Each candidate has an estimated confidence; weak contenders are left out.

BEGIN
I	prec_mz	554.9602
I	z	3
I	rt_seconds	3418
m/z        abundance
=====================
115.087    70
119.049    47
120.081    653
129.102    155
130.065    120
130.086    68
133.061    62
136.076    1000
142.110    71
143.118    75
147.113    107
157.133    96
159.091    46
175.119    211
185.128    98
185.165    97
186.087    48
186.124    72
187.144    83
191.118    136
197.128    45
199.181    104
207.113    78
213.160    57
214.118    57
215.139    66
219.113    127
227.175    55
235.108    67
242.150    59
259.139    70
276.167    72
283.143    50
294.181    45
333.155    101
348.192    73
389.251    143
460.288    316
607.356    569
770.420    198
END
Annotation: 175.119 y1 | 276.167 y2 | 389.251 y3 | 460.288 y4 | 607.356 y5 | 770.420 y6 | 219.113 b2 | 333.155 b3 | 259.139 y2-17 | 186.124 y3-18^2 | 191.118 a2 | 157.133 internal LA-28 | 185.128 internal LA | 185.165 internal VL-28 | 186.087 internal AN | 187.144 internal LT-28 | 197.128 internal LT-18 | 213.160 internal VL | 214.118 internal NV | 215.139 internal LT | 120.081 immonium F | 136.076 immonium Y
Putative IDs: {"FANVLANYYFALTR": "99%"}
Mods: none | Molecular formula: C80H115N19O20 | Monoisotopic mass: 1661.8566 Da | Error: +1.3 ppm | Cleavages seen: 8 of 13 | From protein: Corrinoid adenosyltransferase (VSAL_II1072, B6EPW3) | Residues: 143-156 | Taxon: Aliivibrio salmonicida | Observed mass: 1661.859 Da | Order taken from the database: F1-A2, V4-Y8

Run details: Species: Aliivibrio salmonicida LFI1238. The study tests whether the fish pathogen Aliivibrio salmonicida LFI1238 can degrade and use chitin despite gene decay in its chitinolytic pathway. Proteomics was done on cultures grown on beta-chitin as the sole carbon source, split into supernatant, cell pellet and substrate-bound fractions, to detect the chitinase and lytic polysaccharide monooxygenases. Sample details: strain: LFI1238; medium: minimal medium with 1% beta-chitin as sole carbon source; time: mid-exponential phase. Proteolysis: trypsin. Acquisition details: instrument Q Exactive, fragmentation HCD.